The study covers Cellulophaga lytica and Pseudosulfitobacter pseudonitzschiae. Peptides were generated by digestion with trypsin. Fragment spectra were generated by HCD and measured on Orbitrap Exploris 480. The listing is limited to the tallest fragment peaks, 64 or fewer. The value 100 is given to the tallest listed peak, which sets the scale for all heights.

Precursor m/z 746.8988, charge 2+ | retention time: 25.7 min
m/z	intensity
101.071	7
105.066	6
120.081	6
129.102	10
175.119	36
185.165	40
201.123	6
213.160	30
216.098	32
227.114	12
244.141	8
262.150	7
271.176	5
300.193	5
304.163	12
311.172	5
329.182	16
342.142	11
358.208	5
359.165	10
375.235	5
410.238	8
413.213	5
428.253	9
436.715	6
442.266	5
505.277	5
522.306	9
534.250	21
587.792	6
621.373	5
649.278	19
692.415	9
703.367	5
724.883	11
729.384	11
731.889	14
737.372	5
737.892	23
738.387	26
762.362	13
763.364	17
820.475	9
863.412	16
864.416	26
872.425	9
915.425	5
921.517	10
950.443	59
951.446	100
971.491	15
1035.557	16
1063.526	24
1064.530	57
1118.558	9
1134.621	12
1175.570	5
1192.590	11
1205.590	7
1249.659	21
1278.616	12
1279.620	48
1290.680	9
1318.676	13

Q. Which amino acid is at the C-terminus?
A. Arginine, i.e. R.

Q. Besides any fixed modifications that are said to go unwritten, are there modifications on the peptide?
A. No modification to report.

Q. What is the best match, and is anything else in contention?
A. SRDVNTQAVFSLR, 99%

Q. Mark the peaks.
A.
y1	175.119
y3	375.235
y4	522.306
y5	621.373
y6	692.415
y7	820.475
y8	921.517
y9	1035.557
y10	1134.621
y11	1249.659
b2	244.141
b3	359.165
b8	872.425
b8++	436.715
b9	971.491
b10	1118.558
b11	1205.590
b12	1318.676
y2-NH3	271.176
y3-NH3	358.208
y4-NH3	505.277
b2-NH3	227.114
b3-NH3	342.142
a12	1290.680
prec-H2O++	737.892
prec-NH3++	738.387
immonium Q	101.071
immonium F	120.081
Probably mixed in: VLSQLSTIDTEER (2+), giving b2 213.160, b3 300.193, y2 304.163, b4 428.253, y4 534.250, y5 649.278, y6 762.362, y7 863.412, y8 950.443, y9 1063.526, y11 1278.616